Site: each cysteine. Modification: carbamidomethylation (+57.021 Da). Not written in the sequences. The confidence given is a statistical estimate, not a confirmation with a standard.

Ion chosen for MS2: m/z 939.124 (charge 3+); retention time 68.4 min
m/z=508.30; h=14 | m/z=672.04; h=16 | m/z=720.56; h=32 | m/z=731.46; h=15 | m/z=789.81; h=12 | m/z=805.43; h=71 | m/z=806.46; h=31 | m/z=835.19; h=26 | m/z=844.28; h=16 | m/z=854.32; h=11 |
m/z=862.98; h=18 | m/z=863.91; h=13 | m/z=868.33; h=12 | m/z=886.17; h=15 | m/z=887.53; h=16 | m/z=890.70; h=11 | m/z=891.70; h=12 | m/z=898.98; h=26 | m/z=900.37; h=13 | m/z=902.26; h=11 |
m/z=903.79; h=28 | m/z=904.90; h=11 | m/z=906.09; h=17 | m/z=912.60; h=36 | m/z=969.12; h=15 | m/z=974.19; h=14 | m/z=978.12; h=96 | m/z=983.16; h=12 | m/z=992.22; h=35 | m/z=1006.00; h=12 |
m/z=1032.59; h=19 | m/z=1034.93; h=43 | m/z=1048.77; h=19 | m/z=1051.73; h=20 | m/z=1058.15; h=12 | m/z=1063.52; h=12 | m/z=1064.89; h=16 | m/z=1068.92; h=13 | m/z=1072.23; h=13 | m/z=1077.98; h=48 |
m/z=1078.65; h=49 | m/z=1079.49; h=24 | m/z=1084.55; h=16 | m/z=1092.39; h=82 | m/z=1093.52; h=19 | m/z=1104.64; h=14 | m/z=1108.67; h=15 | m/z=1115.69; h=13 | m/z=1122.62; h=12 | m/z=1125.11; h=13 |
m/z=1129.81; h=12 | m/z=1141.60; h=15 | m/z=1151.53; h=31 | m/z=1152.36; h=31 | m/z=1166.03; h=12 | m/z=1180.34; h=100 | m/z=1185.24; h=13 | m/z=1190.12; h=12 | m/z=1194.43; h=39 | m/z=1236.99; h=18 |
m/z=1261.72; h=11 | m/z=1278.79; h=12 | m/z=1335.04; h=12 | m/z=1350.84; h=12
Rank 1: GNS[Formyl]GLGFSIAGGTDNPHIGDDPSIFITK (medium); alternatively [Formyl]-GNSGLGFSIAGGTDNPHIGDDPSIFITK (very low)
Precursor neutral mass: 2814.350 Da
Annotation, assuming the first:
mz,ion
508.30,y4
672.04,y12++
720.56,y13++
805.43,y7
806.46,y7 iso1
835.19,y15++
978.12,y19++
1006.00,b21++
1034.93,y20++
1077.98,y21++
1092.39,y10
1093.52,y10 iso1
1151.53,y22++
1180.34,y23++
1236.99,y24++
1335.04,b27++

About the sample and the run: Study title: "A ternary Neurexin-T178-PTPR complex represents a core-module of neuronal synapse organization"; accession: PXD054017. Species listed for the study: Mus musculus and Rattus norvegicus. Conditions of this sample: material: brain membrane fraction; genotype: NRX3 knockout; treatment: affinity purification with anti-NRX3; method: Orbitrap Elite, CID top10. Proteolysis: trypsin. Peptide fragmentation: CID. Fragments were measured at unit resolution, so match them within 0.5 m/z.